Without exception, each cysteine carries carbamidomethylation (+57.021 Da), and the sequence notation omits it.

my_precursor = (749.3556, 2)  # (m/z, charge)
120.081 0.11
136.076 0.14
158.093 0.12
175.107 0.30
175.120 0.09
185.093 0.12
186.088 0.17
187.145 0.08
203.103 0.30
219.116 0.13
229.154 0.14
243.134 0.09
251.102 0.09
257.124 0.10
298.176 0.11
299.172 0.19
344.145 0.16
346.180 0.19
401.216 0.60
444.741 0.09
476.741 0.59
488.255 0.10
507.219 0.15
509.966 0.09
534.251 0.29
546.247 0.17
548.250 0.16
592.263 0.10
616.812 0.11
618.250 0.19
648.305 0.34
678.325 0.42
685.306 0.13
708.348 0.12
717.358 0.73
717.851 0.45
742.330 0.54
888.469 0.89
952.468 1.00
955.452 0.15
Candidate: TTLDDPLGHM[+15.9949]PER
Confidence: 0.99
Modifications: oxidation on M10 | Molecular formula: C62H100N18O23S | Theoretical neutral mass: 1496.6929 Da | Matched intensity: 67% | Bonds covered: 8 of 12 | Protein: Myeloid differentiation primary response protein MyD88 (MYD88, Q99836) | Protein positions: 148-160 | Organism: Homo sapiens | Neutral mass: 1496.697 Da
Fragment matches:
120.081 0.11 ?
136.076 0.14 ?
158.093 0.12 y1-17
175.107 0.30 a2
175.120 0.09 y1
185.093 0.12 b2-18
186.088 0.17 ?
187.145 0.08 ?
203.103 0.30 b2
219.116 0.13 ?
229.154 0.14 ?
243.134 0.09 ?
251.102 0.09 ?
257.124 0.10 ?
298.176 0.11 b3-18
299.172 0.19 ?
344.145 0.16 LDD internal
346.180 0.19 ?
401.216 0.60 y3
444.741 0.09 y8-64(2+)
476.741 0.59 y8(2+)
488.255 0.10 ?
507.219 0.15 ?
509.966 0.09 ?
534.251 0.29 y9(2+)
546.247 0.17 b5
548.250 0.16 y4
592.263 0.10 ?
616.812 0.11 ?
618.250 0.19 ?
648.305 0.34 y11(2+)
678.325 0.42 ?
685.306 0.13 y5
708.348 0.12 ?
717.358 0.73 precursor-64(2+)
717.851 0.45 ?
742.330 0.54 y6
888.469 0.89 y8-64
952.468 1.00 y8
955.452 0.15 ?

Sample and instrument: Source species: Homo sapiens. MS/MS fragmentation: HCD.